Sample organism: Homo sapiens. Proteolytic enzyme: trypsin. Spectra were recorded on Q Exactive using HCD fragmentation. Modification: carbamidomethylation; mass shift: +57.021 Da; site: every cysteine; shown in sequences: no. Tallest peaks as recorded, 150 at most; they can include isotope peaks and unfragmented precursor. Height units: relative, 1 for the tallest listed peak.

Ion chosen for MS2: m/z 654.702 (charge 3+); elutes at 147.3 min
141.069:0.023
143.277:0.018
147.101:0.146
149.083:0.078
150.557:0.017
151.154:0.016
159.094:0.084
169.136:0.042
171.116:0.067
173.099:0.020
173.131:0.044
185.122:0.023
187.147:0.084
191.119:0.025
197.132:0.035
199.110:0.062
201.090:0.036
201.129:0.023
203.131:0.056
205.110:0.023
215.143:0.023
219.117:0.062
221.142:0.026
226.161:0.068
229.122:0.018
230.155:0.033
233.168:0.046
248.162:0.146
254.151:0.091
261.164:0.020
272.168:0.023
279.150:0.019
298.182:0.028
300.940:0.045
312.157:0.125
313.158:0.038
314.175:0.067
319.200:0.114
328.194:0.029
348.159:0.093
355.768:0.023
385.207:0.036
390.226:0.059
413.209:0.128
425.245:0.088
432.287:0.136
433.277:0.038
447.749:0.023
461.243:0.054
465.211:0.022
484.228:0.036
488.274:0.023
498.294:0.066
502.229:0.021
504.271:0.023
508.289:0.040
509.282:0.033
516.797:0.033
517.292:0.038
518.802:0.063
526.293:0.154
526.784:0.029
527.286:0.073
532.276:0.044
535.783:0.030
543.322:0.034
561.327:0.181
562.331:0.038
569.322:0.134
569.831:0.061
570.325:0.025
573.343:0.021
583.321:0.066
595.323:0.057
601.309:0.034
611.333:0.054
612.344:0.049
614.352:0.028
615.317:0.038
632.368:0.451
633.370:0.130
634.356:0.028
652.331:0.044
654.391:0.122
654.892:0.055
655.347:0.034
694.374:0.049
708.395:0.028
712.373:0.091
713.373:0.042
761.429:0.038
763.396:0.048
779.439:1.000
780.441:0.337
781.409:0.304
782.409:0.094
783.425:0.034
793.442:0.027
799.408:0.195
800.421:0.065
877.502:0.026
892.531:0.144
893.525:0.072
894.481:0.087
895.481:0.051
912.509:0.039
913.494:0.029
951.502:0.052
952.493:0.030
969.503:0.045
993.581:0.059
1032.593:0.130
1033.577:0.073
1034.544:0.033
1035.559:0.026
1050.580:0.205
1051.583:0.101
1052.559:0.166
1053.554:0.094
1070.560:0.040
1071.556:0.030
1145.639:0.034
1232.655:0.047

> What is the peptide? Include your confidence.
TPVDIWSIGTIFAELATK 99%

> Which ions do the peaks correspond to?
y2 = 248.162, y3 = 319.200, y4 = 432.287, y5 = 561.327, y6 = 632.368, y7 = 779.439, y7^2 = 390.226, y8 = 892.531, y9 = 993.581, y10 = 1050.580, b2 = 199.110, b3 = 298.182, b4 = 413.209, b5 = 526.293, b6 = 712.373, b7 = 799.408, b8 = 912.509, b9 = 969.503, b10 = 1070.560, y2-H2O = 230.155, y5-H2O = 543.322, y5-H2O^2 = 272.168, y6-H2O = 614.352, y7-H2O = 761.429, y9-H2O^2 = 488.274, y10-H2O = 1032.593, y10-NH3 = 1033.577, y10-H2O^2 = 516.797, y10-NH3^2 = 517.292, y11-H2O = 1145.639, y11-H2O^2 = 573.343, b5-H2O = 508.289, b6-H2O = 694.374, b7-H2O = 781.409, b8-H2O = 894.481, b9-H2O = 951.502, b10-H2O = 1052.559, a2 = 171.116, a5 = 498.294, internal PV-CO = 169.136, internal TI-CO = 187.147, internal FA-CO = 191.119, internal PV = 197.132, internal AE = 201.090, internal TI = 215.143, internal FA = 219.117, internal DI = 229.122, internal IF-CO = 233.168, internal IF = 261.164, internal PVD = 312.157, internal AEL = 314.175, internal FAE = 348.159, internal PVDI = 425.245, internal IFAE = 461.243, imm W = 159.094, internal PVD 13C = 313.158, y5 13C = 562.331, y6 13C = 633.370, b6 13C = 713.373, y7 13C = 780.441, b7-H2O 13C = 782.409, b8-H2O 13C = 895.481, y10 13C = 1051.583, b10-H2O 13C = 1053.554, b10 13C = 1071.556

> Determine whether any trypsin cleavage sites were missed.
Count: 0.

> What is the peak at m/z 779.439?
Peak at m/z 779.439, assigned y7: the last 7 residues (FAELATK), charge 1+.

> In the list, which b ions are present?
b2, b3, b4, b5, b6, b7, b8, b9 and b10.

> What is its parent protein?
Cyclin-dependent kinase 1 (CDK1, P06493), residues 183 to 200.